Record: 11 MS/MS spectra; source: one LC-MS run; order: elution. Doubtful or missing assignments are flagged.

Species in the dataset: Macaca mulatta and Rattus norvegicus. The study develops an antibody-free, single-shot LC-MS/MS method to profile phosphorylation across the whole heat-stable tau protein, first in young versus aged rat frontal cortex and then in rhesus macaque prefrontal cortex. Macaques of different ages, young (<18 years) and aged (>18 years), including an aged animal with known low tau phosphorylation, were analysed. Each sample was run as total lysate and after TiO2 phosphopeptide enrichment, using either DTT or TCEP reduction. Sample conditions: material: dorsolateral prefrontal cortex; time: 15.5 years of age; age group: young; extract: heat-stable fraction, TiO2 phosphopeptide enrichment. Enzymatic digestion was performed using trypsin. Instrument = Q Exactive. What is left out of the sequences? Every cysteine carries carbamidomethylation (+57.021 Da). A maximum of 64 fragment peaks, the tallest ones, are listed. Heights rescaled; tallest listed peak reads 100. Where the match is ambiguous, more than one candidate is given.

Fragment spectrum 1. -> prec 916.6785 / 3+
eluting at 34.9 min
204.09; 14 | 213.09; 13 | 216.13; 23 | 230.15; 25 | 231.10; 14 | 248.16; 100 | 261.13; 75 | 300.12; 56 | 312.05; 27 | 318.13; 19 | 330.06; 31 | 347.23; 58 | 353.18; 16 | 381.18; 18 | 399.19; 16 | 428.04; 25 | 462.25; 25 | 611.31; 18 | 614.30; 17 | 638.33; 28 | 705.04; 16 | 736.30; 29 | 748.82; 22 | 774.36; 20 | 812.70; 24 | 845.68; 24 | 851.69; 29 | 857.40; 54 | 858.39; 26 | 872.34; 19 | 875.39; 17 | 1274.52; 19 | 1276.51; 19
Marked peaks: y2+ at 248.16, y3+ at 347.23, b3-H2O+ at 300.12, b8-H3PO4+ at 858.39, y2-H2O+ at 230.15, y4+ at 462.25, y12++ at 748.82, y7-H3PO4+ at 774.36, b3+ at 318.13, y7+ at 872.34, y8-H3PO4+ at 875.39, b6-H3PO4+ at 614.30, b4-H2O+ at 399.19, b2+ at 231.10, b2-H2O+ at 213.09
Best hit: ETSVS(+79.97)KEDT(+79.97)DHEEKTS(+79.97)NEDVTK
Estimated confidence: low
Other contenders: ETS(+79.97)VS(+79.97)KEDTDHEEKTS(+79.97)NEDVTK (very low); ETS(+79.97)VSKEDT(+79.97)DHEEKTS(+79.97)NEDVTK (very low); ETSVS(+79.97)KEDT(+79.97)DHEEKT(+79.97)SNEDVTK (very low)
The peaks do not settle the modification site.

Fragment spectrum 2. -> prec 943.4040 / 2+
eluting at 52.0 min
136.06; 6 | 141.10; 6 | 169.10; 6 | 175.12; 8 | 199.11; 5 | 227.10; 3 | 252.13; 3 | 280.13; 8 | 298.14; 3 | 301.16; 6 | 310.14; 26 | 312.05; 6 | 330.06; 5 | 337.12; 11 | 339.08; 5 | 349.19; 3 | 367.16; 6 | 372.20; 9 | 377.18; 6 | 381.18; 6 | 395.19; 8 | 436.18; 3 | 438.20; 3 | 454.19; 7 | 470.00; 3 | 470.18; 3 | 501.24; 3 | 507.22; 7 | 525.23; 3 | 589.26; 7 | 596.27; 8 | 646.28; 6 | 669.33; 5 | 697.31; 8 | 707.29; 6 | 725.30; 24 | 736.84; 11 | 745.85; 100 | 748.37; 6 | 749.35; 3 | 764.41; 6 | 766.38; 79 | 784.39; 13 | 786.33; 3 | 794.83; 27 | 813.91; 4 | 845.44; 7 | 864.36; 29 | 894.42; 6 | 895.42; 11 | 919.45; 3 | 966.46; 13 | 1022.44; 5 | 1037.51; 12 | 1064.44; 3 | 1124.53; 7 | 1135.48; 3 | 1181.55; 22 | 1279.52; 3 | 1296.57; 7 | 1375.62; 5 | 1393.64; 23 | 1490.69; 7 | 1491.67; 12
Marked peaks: y16-H3PO4++ at 745.85, y8-H3PO4+ at 766.38, y8+ at 864.36, y16++ at 794.83, int. PPN(+0.98) at 310.14, y15-H3PO4+ at 1393.64, y13-H3PO4+ at 1181.55, y10-H3PO4+ at 966.46, y11-H3PO4+ at 1037.51, y9-H3PO4+ at 895.42, y4-H3PO4+ at 372.20, y15-H3PO4++ at 697.31, y1+ at 175.12, b3-H2O+ at 280.13, b4+ at 395.19, y12-H3PO4+ at 1124.53, y16-H3PO4+ at 1490.69, int. PPN(+0.98)GS at 454.19, b6-H2O+ at 589.26, y14-H3PO4+ at 1296.57, int. PPN(+0.98)G at 367.16, b4-H2O+ at 377.18, int. PA at 169.10, prec-H3PO4++ at 894.42, int. PA-CO at 141.10, int. APPN(+0.98) at 381.18, b7-H2O+ at 646.28, y3-H3PO4+ at 301.16, a2+ at 199.11, y7-H3PO4+ at 669.33, b11+ at 1022.44, y11+ at 1135.48, y5-H3PO4+ at 501.24, int. PPN(+0.98)GSA at 525.23, b2+ at 227.10, y4+ at 470.18, y10+ at 1064.44, y13+ at 1279.52, b3+ at 298.14
Best hit: EPAPPN(+0.98)GSAAEPPAEAGS(+79.97)R
Estimated confidence: fairly high
Mods: deamidation on N6 and phosphorylation on S18; Intensity explained: 76%; Order not shown by the fragments: E1-P2, P5-N6, G7-S8, A10-E11, P12-E15, A16-S18

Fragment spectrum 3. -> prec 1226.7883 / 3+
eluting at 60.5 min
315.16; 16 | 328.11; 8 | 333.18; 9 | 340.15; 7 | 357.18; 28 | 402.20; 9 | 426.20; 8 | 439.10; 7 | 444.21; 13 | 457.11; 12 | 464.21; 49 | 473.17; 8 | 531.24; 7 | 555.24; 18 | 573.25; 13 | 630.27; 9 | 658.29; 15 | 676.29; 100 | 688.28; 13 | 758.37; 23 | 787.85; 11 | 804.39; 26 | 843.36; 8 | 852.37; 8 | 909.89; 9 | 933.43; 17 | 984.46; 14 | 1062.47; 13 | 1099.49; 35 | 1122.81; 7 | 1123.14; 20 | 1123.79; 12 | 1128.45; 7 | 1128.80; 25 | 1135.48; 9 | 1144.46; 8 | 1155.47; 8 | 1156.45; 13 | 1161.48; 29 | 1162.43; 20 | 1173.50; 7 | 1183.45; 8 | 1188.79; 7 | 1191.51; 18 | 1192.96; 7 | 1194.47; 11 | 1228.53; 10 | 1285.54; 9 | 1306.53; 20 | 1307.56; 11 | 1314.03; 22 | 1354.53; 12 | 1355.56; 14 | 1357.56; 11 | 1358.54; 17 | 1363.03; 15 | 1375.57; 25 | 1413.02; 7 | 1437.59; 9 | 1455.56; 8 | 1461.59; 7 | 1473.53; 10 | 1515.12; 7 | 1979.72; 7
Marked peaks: y6+ at 676.29, y4+ at 464.21, b10+ at 1099.49, b3+ at 357.18, y7+ at 804.39, y12-H3PO4+ at 1375.57, b7+ at 758.37, y11+ at 1306.53, y10+ at 1191.51, b5-H2O+ at 555.24, y8+ at 933.43, y3-H2O+ at 315.16, y6-H2O+ at 658.29, b9+ at 984.46, b4+ at 444.21, y12-H3PO4++ at 688.28, y9+ at 1062.47, b5+ at 573.25, y14-H3PO4++ at 787.85, b11+ at 1228.53, y12+ at 1473.53, int. SEGK at 402.20, b6+ at 630.27, y3+ at 333.18, b12+ at 1285.54, y16-H3PO4++ at 909.89, y15-H3PO4++ at 852.37, b4-H2O+ at 426.20, int. PDME at 473.17, y10-H2O+ at 1173.50, b3-NH3+ at 340.15, b18-H3PO4+ at 1979.72
Best hit: NLESEGKPEDEGS(+79.97)T(+79.97)EDEAKS(+79.97)DEEEKPDMEGK
Estimated confidence: fairly high
Mods: phosphorylation on S13, phosphorylation on T14 and phosphorylation on S20; Intensity explained: 61%; Order not shown by the fragments: N1-E3, P8-E9, S13-K19, P26-D27, E29-K31

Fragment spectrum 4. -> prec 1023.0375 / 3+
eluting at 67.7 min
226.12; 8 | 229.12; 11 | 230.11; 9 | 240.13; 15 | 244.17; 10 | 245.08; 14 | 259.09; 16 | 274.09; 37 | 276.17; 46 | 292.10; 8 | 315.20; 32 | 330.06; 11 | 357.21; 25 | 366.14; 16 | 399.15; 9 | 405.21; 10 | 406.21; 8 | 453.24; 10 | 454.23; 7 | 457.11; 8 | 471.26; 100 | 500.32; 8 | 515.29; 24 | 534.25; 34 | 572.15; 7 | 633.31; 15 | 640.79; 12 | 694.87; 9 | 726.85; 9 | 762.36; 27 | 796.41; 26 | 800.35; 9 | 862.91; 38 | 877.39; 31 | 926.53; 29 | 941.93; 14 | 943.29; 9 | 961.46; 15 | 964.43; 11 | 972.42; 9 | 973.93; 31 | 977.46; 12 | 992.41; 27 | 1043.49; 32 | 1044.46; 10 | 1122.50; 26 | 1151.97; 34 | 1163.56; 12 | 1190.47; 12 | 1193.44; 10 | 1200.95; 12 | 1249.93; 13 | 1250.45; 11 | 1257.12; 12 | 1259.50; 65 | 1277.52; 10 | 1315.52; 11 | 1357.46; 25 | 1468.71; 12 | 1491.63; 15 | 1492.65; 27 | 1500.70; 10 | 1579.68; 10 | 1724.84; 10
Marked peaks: b4+ at 471.26, y2+ at 276.17, y4+ at 534.25, y7+ at 877.39, y8+ at 992.41, y6+ at 762.36, y11-H3PO4+ at 1357.46, b3+ at 357.21, y5+ at 633.31, y21-H3PO4++ at 1249.93, y10-H3PO4+ at 1190.47, b2+ at 229.12, y3+ at 405.21, b4-H2O+ at 453.24, int. PDAD at 399.15, b4-NH3+ at 454.23
Best hit: VEKNPDADS(+79.97)DFDAKS(+79.97)S(+79.97)EDDEVEETR
Estimated confidence: fairly high
Mods: phosphorylation on S9, phosphorylation on S15 and phosphorylation on S16; Intensity explained: 34%; Order not shown by the fragments: V1-E2, P5-E17, T24-R25

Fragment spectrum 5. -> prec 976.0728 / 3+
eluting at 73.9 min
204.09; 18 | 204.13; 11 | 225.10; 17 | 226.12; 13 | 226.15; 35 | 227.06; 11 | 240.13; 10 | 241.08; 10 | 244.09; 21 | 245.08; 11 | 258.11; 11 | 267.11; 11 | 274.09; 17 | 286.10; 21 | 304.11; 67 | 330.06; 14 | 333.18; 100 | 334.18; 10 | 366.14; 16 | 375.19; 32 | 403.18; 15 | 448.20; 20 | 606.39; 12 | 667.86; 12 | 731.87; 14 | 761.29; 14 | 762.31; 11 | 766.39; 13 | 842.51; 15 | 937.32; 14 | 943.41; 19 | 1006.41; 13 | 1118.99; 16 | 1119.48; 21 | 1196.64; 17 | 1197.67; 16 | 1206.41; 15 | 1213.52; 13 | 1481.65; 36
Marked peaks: y3+ at 333.18, b3+ at 304.11, a4+ at 375.19, b3-H2O+ at 286.10, y4+ at 448.20, b12+ at 1196.64, y20-H3PO4++ at 1118.99, b4+ at 403.18, y7-H3PO4+ at 761.29, b14++ at 731.87, y18-H3PO4++ at 1006.41, int. PKPAVI at 606.39
Best hit: TSDVSTPKPAVIHECAEEDDS(+79.97)EN(+0.98)GEK via the M+1 peak
Estimated confidence: fairly high
Mods: phosphorylation on S21 and deamidation on N23; Intensity explained: 45%; Order not shown by the fragments: T1-D3, S5-I12, H13-E14, C15-E22, G24-K26

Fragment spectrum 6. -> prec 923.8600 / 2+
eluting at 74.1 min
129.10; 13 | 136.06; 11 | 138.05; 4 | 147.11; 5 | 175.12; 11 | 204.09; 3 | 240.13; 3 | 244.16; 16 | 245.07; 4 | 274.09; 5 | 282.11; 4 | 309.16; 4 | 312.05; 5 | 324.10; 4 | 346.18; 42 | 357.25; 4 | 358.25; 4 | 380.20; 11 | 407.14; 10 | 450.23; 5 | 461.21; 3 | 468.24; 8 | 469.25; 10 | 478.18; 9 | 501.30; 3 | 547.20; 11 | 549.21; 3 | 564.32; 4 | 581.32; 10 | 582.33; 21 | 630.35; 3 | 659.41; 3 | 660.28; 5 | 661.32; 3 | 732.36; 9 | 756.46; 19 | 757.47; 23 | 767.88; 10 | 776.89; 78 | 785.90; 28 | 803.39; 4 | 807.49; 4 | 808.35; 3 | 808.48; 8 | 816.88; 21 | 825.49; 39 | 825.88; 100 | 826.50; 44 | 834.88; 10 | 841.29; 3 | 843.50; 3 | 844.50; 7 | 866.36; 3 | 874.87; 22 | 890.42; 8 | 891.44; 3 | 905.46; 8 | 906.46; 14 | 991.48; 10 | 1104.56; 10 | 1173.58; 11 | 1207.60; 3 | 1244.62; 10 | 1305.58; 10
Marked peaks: y3+ at 346.18, prec-H3PO4++ at 874.87, y1+ at 175.12, y12-H3PO4+ at 1173.58, y11+ at 1104.56, y13-H3PO4+ at 1244.62, b3-H3PO4+ at 407.14, y10+ at 991.48, y7+ at 732.36, b4-H3PO4+ at 478.18, y9+ at 890.42, b2+ at 324.10, y8+ at 803.39, y4+ at 461.21, y6+ at 661.32
Best hit: S(+79.97)RT(+79.97)AS(+79.97)LTSAASIDGNR
Estimated confidence: high
Mods: phosphorylation on S1, phosphorylation on T3 and phosphorylation on S5; Intensity explained: 21%; Order not shown by the fragments: S1-R2, T3-S5, S11-I12, G14-N15

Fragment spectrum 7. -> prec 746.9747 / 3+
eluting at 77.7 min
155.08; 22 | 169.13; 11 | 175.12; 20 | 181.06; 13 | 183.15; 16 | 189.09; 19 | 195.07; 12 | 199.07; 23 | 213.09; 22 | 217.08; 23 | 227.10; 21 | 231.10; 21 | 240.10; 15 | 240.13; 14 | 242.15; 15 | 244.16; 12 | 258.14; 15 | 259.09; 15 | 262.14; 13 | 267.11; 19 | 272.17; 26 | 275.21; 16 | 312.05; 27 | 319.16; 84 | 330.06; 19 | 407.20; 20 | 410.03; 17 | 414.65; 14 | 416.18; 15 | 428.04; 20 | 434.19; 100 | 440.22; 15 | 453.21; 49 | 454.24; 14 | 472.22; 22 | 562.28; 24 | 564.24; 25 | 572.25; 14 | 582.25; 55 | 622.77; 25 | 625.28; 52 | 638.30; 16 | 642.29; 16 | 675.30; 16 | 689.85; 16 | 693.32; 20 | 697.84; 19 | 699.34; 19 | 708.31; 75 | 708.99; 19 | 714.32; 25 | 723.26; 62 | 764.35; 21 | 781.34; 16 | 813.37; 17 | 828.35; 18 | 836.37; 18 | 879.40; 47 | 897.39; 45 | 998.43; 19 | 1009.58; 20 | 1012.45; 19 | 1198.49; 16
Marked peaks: y4+ at 434.19, y3+ at 319.16, b5+ at 582.25, b4+ at 453.21, b8+ at 897.39, b5-H2O+ at 564.24, prec-H3PO4+++ at 714.32, y11-H3PO4++ at 622.77, y5+ at 562.28, b2+ at 217.08, b2-H2O+ at 199.07, b7-H2O+ at 764.35, a2+ at 189.09, y6+ at 699.34, int. HE at 267.11, b9+ at 998.43, y4-H2O+ at 416.18, y10-H3PO4++ at 572.25, y2+ at 262.14
Best hit: ESVHESIDTM(+15.99)S(+79.97)PMHKN(+0.98)GDK
Estimated confidence: low

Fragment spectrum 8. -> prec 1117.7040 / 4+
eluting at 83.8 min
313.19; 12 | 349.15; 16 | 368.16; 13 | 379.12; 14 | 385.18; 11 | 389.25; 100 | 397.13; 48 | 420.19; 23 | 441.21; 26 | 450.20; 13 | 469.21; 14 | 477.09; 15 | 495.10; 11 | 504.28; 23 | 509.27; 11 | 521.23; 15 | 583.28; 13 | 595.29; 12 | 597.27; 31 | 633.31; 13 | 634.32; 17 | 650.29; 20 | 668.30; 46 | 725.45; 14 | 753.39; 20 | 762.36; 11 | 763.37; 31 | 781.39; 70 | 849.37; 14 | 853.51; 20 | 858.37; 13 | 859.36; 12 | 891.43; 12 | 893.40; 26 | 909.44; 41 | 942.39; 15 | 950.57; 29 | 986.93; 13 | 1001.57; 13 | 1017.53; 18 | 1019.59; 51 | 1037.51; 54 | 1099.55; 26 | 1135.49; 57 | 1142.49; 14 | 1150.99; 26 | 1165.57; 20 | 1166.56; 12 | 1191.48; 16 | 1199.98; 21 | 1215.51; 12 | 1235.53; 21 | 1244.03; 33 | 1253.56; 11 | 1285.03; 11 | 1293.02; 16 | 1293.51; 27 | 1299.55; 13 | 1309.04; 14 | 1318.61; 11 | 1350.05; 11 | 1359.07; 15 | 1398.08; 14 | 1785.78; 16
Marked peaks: none
Best hit: unknown

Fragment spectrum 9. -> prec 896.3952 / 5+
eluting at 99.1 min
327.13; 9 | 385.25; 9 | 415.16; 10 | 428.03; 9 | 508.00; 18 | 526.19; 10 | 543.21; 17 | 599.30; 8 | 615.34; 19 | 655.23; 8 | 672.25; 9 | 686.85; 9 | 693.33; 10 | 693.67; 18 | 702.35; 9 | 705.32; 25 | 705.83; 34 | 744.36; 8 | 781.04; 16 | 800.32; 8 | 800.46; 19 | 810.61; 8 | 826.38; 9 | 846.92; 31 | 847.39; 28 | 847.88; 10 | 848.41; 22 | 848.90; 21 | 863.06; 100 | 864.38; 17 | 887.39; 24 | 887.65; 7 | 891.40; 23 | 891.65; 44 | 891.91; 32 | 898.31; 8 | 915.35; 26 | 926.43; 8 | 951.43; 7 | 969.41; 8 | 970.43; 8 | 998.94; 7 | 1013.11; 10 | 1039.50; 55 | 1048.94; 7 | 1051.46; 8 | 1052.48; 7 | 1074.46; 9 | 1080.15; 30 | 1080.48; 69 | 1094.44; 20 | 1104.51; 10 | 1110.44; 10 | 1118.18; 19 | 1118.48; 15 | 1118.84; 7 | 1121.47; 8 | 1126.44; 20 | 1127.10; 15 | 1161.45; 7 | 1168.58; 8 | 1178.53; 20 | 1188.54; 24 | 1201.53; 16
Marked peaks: y29+++ at 1080.48, y19++ at 1039.50, b8+ at 915.35, y32+++ at 1188.54, y15++ at 848.41, b10+ at 1126.44, y7+ at 800.46, y5+ at 615.34, y30+++ at 1118.18, y19+++ M+1 at 693.67, b5+ at 543.21, y19+++ at 693.33, y27+++ at 1013.11, b5-NH3+ at 526.19, b4+ at 415.16, y3+ at 385.25, b6+ at 672.25, int. DPN at 327.13, y28+++ at 1051.46, b7+ at 800.32, b6-NH3+ at 655.23, b8-NH3+ at 898.31
Best hit: DQGNQEQDPNISN(+0.98)GEEEEEKEPGEVGTHNDNQEGKTELPR
Estimated confidence: low
Other contenders: DQGNQEQDPNISNGEEEEEKEPGEVGTHNDNQEGKTELPR via the M+1 peak (very low)

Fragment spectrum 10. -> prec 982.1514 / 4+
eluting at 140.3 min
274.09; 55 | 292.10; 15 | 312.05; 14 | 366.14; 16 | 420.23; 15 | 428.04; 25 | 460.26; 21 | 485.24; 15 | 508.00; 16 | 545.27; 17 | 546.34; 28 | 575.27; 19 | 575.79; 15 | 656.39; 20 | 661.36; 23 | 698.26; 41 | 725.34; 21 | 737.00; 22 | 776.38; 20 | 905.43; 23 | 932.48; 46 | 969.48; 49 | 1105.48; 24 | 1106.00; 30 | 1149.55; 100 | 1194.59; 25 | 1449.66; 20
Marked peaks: y10+ at 1149.55, b6+ at 698.26, y5+ at 546.34, y6+ at 661.36, y8+ at 905.43, y22+++ at 737.00, y14++ at 725.34, y14+ at 1449.66, y7+ at 776.38, y10++ at 575.27
Best hit: GQPY(+79.97)ATEWSDDESGNPFGGSEANGGAN(+0.98)PFEDDSKGVR
Estimated confidence: very low
Other contenders: GQPYATEWSDDESGNPFGGS(+79.97)EANGGANPFEDDSKGVR via the M+1 peak (very low); GQPYATEWS(+79.97)DDESGNPFGGSEANGGANPFEDDSKGVR via the M+1 peak (very low); GQPYATEWSDDES(+79.97)GNPFGGSEANGGANPFEDDSKGVR via the M+1 peak (very low)

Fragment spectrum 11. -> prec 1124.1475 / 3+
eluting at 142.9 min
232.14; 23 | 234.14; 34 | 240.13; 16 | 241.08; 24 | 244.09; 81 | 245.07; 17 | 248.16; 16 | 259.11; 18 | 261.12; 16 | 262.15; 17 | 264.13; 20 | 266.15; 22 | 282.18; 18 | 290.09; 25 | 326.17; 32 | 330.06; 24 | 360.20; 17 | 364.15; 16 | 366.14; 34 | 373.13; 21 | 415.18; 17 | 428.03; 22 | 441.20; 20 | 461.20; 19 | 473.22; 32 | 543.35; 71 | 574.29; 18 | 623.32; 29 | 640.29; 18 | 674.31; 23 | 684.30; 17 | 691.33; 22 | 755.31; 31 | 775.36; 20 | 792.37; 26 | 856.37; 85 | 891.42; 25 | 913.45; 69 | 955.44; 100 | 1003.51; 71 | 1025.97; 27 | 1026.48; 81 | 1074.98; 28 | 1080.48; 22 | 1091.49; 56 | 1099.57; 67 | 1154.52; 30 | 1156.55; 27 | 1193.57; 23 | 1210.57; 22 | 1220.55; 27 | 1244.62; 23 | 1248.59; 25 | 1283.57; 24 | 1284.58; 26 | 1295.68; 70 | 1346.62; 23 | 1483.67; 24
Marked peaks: y9+ at 955.44, y8+ at 856.37, y10+ at 1026.48, b2+ at 244.09, y2+ at 234.14, y7+ at 755.31, y11+ at 1154.52, y12+ M+1 at 1284.58, y8-CH4SO+ at 792.37, y14+ at 1483.67, y12+ at 1283.57, y7-CH4SO+ at 691.33, b3+ at 373.13, y6+ at 640.29, int. PTTD at 415.18
Best hit: DQEPTTDMSKQDS(+79.97)FPVSLEQAVTDSAM(+15.99)TSK via the M+1 peak
Estimated confidence: very low
Other contenders: DQEPTTDMS(+79.97)KQDSFPVSLEQAVTDSAM(+15.99)TSK via the M+1 peak (very low); DQEPT(+79.97)TDMSKQDSFPVSLEQAVTDSAM(+15.99)TSK via the M+1 peak (very low); DQEPTT(+79.97)DMSKQDSFPVSLEQAVTDSAM(+15.99)TSK via the M+1 peak (very low)
The peaks do not settle the modification site.